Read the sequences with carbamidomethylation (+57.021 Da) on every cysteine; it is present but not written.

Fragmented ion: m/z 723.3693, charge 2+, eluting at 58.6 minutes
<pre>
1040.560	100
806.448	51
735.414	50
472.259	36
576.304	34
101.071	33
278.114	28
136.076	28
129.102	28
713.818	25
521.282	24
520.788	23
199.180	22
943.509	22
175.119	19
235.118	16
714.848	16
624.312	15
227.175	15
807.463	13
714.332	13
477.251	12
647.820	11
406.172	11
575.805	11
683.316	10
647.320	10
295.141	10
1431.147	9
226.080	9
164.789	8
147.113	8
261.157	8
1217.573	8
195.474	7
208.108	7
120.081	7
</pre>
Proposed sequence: YNQPHAGGLFSVR [99%]
Precursor mass error: +2.0 ppm | Matched intensity: 64% | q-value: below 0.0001
Annotation:
101.07 → Q immonium
120.08 → F immonium
136.08 → Y immonium
175.12 → y1
235.12 → internal PH
278.11 → b2
406.17 → b3
472.26 → y9^2
520.79 → y10^2
575.81 → y11-H2O^2
576.30 → y11-NH3^2
714.85 → p-NH3^2
735.41 → y7
806.45 → y8
943.51 → y9
1040.56 → y10

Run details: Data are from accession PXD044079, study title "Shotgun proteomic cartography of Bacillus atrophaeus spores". Organism: Bacillus atrophaeus ATCC 9372. Recorded for this sample: strain: ATCC 9372; material: spores; extract: SDS-PAGE single band, trypsin digest. Proteins were subjected to digestion with trypsin. These spectra were measured on Q Exactive HF.